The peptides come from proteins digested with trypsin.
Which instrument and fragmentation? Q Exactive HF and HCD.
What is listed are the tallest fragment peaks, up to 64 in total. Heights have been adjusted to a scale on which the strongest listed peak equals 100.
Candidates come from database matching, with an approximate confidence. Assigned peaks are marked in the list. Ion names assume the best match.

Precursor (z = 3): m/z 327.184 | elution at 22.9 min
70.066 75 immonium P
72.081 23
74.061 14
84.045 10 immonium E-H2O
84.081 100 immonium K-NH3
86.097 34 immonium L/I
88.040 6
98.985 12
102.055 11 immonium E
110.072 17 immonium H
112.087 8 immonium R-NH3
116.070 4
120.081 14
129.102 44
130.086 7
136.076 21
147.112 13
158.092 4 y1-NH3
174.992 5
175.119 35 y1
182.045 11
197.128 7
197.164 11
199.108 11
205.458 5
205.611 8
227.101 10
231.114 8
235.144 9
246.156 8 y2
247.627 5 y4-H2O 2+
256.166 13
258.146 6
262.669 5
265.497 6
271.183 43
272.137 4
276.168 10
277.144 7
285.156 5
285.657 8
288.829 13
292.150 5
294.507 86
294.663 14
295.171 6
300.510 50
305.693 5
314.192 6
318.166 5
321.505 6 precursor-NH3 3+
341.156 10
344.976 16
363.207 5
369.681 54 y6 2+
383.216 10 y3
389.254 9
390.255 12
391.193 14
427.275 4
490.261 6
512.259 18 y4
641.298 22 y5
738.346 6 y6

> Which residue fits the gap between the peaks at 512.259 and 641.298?
Measured gap 129.039 versus residue mass 129.043: a match to glutamate (E).

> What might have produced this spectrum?
KLPEEHAR
Chance of being right: 99%

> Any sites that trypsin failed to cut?
The enzyme failed to cut after K1, giving a count of 1.

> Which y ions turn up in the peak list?
y1, y2, y3, y4, y5 and y6.